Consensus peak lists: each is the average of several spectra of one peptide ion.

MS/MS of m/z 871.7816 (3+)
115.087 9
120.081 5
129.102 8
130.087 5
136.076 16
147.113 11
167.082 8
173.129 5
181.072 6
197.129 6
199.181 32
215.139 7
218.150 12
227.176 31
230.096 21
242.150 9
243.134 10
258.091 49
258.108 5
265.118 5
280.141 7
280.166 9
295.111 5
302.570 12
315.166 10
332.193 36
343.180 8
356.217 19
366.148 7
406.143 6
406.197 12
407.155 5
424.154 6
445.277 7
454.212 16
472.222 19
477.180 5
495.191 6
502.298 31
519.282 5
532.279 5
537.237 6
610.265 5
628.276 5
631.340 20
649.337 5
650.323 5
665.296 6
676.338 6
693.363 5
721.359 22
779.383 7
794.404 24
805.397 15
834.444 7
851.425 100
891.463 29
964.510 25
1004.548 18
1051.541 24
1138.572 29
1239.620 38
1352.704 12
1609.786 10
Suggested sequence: ILEYMALGLPC[+57.0215]ITSSIGYEGINAK
Estimated probability: 99%
Mods: carbamidomethylation on C11 | Elemental formula: C117H189N27O36S2 | Monoisotopic mass: 2612.3230 Da | Explained intensity: 85% | Cleavages seen: 21 of 23
Fragment assignments: y1-H2O (129.102), y1-NH3 (130.087), imm. Y (136.076), y1 (147.113), int IT-H2O (197.129), a2 (199.181), int IT (215.139), y2 (218.150), b2 (227.176), int PC[+57.0215]-CO (230.096), int ALG (242.150), int LE (243.134), int PC[+57.0215] (258.091), int YM (295.111), y3-NH3 (315.166), y3 (332.193), b3 (356.217), int YMA (366.148), int EYM-H2O (406.143), int LEY (406.197), int GYEG (407.155), int EYM (424.154), y4 (445.277), int PC[+57.0215]IT (472.222), int EYMA (495.191), y5 (502.298), b4 (519.282), int LEYM (537.237), y6 (631.340), b5 (650.323), a6 (693.363), b6 (721.359), y7 (794.404), y15^2+ (805.397), b7 (834.444), y8 (851.425), b8 (891.463), y9 (964.510), b9 (1004.548), y10 (1051.541), y11 (1138.572), y12 (1239.620), y13 (1352.704), y15 (1609.786)

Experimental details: Material from Escherichia coli was analysed. The method of fragmentation was HCD.